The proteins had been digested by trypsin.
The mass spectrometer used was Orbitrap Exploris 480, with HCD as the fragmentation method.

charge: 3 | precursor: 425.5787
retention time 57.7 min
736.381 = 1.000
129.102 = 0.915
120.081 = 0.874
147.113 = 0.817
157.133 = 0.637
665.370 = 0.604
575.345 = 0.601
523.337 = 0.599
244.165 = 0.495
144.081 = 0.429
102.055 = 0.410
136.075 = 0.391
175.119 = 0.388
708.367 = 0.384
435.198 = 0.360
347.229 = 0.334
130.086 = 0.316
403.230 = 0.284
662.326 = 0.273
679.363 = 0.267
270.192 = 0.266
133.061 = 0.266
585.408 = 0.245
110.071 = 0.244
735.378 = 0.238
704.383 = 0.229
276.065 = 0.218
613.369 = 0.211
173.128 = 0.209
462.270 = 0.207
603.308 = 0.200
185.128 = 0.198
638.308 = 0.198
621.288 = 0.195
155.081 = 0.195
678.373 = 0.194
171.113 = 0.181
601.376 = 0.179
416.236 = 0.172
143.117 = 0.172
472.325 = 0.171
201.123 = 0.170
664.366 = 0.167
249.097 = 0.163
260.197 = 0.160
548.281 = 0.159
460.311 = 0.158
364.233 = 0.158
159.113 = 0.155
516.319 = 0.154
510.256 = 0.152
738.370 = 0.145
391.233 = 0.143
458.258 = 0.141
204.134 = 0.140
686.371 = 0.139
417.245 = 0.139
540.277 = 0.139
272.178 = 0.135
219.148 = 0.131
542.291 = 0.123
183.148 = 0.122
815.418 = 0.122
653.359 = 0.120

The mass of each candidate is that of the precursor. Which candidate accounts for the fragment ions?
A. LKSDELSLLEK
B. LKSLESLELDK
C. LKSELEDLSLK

C; LKSELEDLSLK.

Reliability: 0.99
Identified fragments: 147.113: y1 +K; 260.197: y2 +L; 347.229: y3 +S; 460.311: y4 +L; 575.345: y5 +D; 704.383: y6 +E; 458.258: b4; 815.418: b7 +LED; 129.102: y1-18; 130.086: y1-17; 686.371: y6-18; 102.055: immonium E
Likely also present: RYDINPIIDR (3+), giving 175.119: y1; 403.230: y3; 435.198: b3; 548.281: b4; 613.369: y5; 662.326: b5